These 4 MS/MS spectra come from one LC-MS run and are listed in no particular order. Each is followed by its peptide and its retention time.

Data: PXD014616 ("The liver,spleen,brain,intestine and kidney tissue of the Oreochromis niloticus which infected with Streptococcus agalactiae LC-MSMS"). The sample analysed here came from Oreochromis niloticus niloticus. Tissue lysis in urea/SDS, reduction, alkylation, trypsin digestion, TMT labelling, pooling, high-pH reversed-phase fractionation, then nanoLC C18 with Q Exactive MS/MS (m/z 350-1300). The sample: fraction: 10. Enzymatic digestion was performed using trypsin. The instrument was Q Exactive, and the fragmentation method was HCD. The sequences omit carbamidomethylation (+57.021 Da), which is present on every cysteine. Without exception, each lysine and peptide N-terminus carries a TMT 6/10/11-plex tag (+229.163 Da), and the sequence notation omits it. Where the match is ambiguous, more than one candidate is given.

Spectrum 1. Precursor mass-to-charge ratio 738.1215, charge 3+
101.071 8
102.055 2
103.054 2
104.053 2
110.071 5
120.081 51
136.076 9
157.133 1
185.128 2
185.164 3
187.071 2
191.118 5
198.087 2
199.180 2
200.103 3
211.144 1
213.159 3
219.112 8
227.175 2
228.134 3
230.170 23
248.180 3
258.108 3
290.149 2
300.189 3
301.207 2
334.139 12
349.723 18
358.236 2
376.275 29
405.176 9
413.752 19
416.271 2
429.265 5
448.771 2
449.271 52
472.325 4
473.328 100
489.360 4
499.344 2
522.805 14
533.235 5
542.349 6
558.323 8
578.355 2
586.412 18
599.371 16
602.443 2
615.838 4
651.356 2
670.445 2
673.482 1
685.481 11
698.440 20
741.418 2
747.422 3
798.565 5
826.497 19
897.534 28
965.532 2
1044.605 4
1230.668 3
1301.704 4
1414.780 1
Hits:
1) AQLGVQAFADALLVIPK (very strong)
Matched peaks: 101.07: immonium Q | 120.08: immonium F | 157.13: AL-CO internal | 185.13: AL internal | 185.16: LV-CO internal | 187.07: AD internal | 191.12: AF-CO internal | 199.18: LL-CO internal | 200.10: QA internal | 211.14: IP internal | 213.16: LV internal | 219.11: AF internal | 227.18: LL internal | 228.13: VQ internal | 230.17: intact tag | 258.11: ADA internal | 290.15: AFA internal | 301.21: b1+ | 334.14: FAD internal | 376.28: y1+ | 405.18: AFAD internal | 429.27: b2+ | 473.33: y2+ | 542.35: b3+ | 586.41: y3+ | 599.37: b4+ | 670.45: a5+ | 685.48: y4+ | 698.44: b5+ | 798.57: y5+ | 826.50: b6+ | 897.53: b7+ | 1044.61: b8+ | 1230.67: b10+ | 1301.70: b11+ | 1414.78: b12+
RT (min): 92.2

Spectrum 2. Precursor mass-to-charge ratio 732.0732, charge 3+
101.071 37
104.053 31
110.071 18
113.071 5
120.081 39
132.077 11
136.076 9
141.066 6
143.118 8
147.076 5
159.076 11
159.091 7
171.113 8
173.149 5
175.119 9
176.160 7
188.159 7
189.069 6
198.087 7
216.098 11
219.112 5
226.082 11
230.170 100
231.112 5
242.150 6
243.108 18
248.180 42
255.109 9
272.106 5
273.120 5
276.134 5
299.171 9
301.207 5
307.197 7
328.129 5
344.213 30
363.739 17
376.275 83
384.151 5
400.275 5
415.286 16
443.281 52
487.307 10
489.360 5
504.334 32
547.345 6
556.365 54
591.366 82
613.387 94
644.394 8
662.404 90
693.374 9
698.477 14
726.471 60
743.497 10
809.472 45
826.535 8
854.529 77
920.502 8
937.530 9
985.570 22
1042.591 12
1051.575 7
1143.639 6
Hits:
1) NVIGLQMGTNQFASQK (very strong)
Matched peaks: 101.07: immonium Q | 104.05: immonium M | 120.08: immonium F | 141.07: GT-H2O internal | 143.12: IG-CO internal | 159.08: GT internal | 171.11: IG internal | 189.07: MG internal | 198.09: TN-H2O internal | 216.10: TN internal | 219.11: FA internal | 230.17: intact tag | 242.15: LQ internal | 243.11: NQ internal | 255.11: GTN-H2O internal | 273.12: GTN internal | 276.13: QF internal | 299.17: GLQ internal | 344.21: b1+ | 376.28: y1+ | 415.29: a2+ | 443.28: b2+ | 487.31: y2-NH3+ | 504.33: y2+ | 556.37: b3+ | 591.37: y3+ | 613.39: b4+ | 644.39: y4-H2O+ | 662.40: y4+ | 698.48: a5+ | 726.47: b5+ | 809.47: y5+ | 826.54: a6+ | 854.53: b6+ | 920.50: y6-NH3+ | 937.53: y6+ | 985.57: b7+ | 1042.59: b8+ | 1051.58: y7+ | 1143.64: b9+
RT (min): 65.1

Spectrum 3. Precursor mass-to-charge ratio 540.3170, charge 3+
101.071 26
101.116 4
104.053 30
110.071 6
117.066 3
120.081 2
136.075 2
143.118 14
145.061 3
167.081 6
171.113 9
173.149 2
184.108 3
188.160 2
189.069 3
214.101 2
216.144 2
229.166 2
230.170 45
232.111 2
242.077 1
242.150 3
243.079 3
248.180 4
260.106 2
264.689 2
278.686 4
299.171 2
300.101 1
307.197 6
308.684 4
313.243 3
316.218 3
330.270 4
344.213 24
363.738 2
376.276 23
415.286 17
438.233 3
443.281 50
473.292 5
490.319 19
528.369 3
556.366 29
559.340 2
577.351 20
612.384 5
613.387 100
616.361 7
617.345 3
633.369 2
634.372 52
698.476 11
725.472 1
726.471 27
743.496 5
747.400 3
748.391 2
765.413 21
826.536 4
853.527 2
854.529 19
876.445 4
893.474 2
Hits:
1) NVIGLQMGSNK (very strong)
Matched peaks: 101.07: immonium Q | 104.05: immonium M | 117.07: GS-CO internal | 143.12: IG-CO internal | 145.06: GS internal | 171.11: IG internal | 189.07: MG internal | 230.17: intact tag | 232.11: QM-CO internal | 242.15: LQ internal | 260.11: QM internal | 299.17: GLQ internal | 308.68: y4-H2O++ | 316.22: a1+ | 344.21: b1+ | 376.28: y1+ | 415.29: a2+ | 438.23: y6-H2O++ | 443.28: b2+ | 473.29: y2-NH3+ | 490.32: y2+ | 528.37: a3+ | 556.37: b3+ | 559.34: y3-H2O+ | 577.35: y3+ | 613.39: b4+ | 616.36: y4-H2O+ | 617.35: y4-NH3+ | 634.37: y4+ | 698.48: a5+ | 726.47: b5+ | 747.40: y5-H2O+ | 748.39: y5-NH3+ | 765.41: y5+ | 826.54: a6+ | 854.53: b6+ | 876.45: y6-NH3+ | 893.47: y6+
RT (min): 53.4

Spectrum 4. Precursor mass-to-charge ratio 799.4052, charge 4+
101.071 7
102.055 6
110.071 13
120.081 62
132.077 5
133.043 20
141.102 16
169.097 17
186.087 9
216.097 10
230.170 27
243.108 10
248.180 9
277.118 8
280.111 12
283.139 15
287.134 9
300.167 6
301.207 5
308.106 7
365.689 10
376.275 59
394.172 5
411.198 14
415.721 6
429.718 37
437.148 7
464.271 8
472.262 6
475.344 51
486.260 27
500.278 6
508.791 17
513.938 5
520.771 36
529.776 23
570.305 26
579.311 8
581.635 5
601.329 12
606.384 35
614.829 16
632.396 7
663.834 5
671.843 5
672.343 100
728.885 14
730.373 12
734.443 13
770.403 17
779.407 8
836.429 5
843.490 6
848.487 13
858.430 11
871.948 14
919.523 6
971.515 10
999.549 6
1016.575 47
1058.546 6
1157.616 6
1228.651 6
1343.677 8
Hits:
1) AYHEQLSVADITNACFEPANQMVK (very strong)
Matched peaks: 101.07: immonium Q | 102.06: immonium E | 110.07: immonium H | 120.08: immonium F | 133.04: immonium C(cam) | 141.10: PA-CO internal | 169.10: PA internal | 186.09: NA internal | 216.10: TN internal | 230.17: intact tag | 243.11: NQ internal | 277.12: FE internal | 280.11: CF-CO internal | 283.14: PAN internal | 287.13: TNA internal | 301.21: b1+ | 308.11: CF internal | 365.69: b4++ | 376.28: y1+ | 411.20: PANQ internal | 429.72: b5++ | 437.15: CFE internal | 464.27: b2+ | 475.34: y2+ | 486.26: b6++ | 500.28: y7-NH3++ | 508.79: y7++ | 520.77: b7-H2O++ | 529.78: b7++ | 570.31: b8-H2O++ | 579.31: b8++ | 601.33: b3+ | 606.38: y3+ | 614.83: b9++ | 663.83: b10-NH3++ | 672.34: b10++ | 728.89: b11++ | 730.37: b4+ | 734.44: y4+ | 770.40: b12-H2O++ | 779.41: b12++ | 836.43: b13++ | 848.49: y5+ | 858.43: b5+ | 871.95: b14++ | 919.52: y6+ | 971.52: b6+ | 999.55: y7-NH3+ | 1016.58: y7+ | 1058.55: b7+ | 1157.62: b8+ | 1228.65: b9+ | 1343.68: b10+
RT (min): 72.4